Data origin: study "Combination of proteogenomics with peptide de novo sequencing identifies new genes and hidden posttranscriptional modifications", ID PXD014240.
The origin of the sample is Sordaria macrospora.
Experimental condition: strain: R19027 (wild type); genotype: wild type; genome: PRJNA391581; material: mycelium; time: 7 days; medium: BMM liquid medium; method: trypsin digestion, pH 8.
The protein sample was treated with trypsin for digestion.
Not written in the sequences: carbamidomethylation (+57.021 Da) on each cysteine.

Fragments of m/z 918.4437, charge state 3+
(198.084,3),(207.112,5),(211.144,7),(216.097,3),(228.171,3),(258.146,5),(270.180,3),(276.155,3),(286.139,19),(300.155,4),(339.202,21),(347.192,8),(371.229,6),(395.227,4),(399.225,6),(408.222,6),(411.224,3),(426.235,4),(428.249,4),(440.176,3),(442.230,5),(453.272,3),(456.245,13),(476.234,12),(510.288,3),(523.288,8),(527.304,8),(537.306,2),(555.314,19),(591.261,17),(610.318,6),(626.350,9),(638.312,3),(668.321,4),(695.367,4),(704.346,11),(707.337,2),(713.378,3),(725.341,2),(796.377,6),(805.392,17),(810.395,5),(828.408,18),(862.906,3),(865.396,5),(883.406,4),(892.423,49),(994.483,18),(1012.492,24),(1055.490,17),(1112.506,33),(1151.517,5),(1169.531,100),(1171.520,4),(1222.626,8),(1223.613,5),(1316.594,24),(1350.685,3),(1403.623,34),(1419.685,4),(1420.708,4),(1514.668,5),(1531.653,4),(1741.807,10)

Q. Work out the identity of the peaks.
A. [(276.16, "y2 +EK"), (347.19, "y3 +A"), (476.23, "y4 +E"), (591.26, "y5 +D"), (704.35, "y6 +L"), (805.39, "y7 +T"), (892.42, "y8 +S"), (1055.49, "y9 +Y"), (1112.51, "y10 +G"), (1169.53, "y11 +G"), (1316.59, "y12 +F"), (1403.62, "y13 +S"), (286.14, "b3 +VGE"), (399.23, "b4 +I"), (456.25, "b5 +G"), (555.31, "b6 +V"), (626.35, "b7 +A"), (713.38, "b8 +S"), (828.41, "b9 +D"), (1012.49, "b11 +PS"), (1222.63, "b13 +PL"), (1350.69, "b14 +Q"), (1151.52, "y11-H2O"), (1514.67, "y14-NH3"), (862.91, "y16-NH3++"), (537.31, "b6-H2O"), (695.37, "b8-H2O"), (810.40, "b9-H2O"), (994.48, "b11-H2O"), (258.15, "a3"), (371.23, "a4"), (428.25, "a5"), (211.14, "internal PL"), (216.10, "internal QS"), (270.18, "internal IGV"), (300.16, "internal GEI"), (339.20, "internal PLQ"), (395.23, "internal PSPL"), (426.24, "internal SPLQ"), (523.29, "internal PSPLQ"), (610.32, "internal PSPLQS")]

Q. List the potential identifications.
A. VGEIGVASDPSPLQSFGGYSTLDEAEK (prob. 0.99)

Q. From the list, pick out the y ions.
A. y2, y3, y4, y5, y6, y7, y8, y9, y10, y11, y12 and y13.

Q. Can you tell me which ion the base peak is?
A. At m/z 1169.531 the ion is y11, which denotes the last 11 residues (GGYSTLDEAEK), charge 1+.